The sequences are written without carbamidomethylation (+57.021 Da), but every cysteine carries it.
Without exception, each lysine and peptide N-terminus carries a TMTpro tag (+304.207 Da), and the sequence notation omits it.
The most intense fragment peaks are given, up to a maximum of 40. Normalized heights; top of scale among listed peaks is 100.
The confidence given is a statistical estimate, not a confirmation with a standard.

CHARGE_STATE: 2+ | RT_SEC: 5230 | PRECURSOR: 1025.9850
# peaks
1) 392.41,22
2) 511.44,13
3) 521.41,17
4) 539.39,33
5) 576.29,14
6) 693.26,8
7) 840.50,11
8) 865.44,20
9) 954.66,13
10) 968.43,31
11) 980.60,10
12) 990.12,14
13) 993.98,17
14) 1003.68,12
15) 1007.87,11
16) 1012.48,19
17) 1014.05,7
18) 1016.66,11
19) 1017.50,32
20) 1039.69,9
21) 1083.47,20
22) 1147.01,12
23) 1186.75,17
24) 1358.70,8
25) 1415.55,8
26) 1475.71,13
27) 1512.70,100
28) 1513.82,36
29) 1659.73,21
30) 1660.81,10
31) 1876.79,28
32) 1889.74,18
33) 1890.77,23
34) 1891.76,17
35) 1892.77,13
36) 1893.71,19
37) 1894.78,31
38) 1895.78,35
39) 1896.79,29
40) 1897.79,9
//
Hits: {"SFPGFQAFCETQGDR": "firm, 99%"}
PTMs: only the fixed ones; Calculated mass: 2049.9539 Da; Share of listed intensity explained: 57%; Bonds covered: 10 of 14; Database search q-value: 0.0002; From protein: Exosome complex component 10 (EXOSC10, Q01780); Location: 65-79; Taxon: Homo sapiens; Precursor neutral mass: 2049.955 Da; Order not fixed by the main ion series: C9-E10, T11-D14
Peak assignments: b1 392.41, a2 511.44, b2-18 521.41, b2 539.39, y5 576.29, b5 840.50, y7 865.44, b6 968.43, y8 1012.48, b7 1039.69, y9 1083.47, b8 1186.75, y11 1358.70, y12 1415.55, b10 1475.71, y13 1512.70, y13 M+1 1513.82, y14 1659.73, y14 M+1 1660.81, b14 1876.79

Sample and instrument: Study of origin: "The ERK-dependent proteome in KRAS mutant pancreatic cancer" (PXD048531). This one is from Homo sapiens. Sample conditions: material: cultured cells; health: pancreatic ductal adenocarcinoma (KRAS mutant); extract: total peptides (global proteome); multiplexed conditions: SCH772984 1 uM vs vehicle (DMSO), 1 h and 24 h; fraction: 8. Proteins were proteolysed with trypsin. The peptide ions were fragmented by CID; the mass spectrometer was Orbitrap Fusion Lumos. Fragment m/z values are accurate only to about 0.5.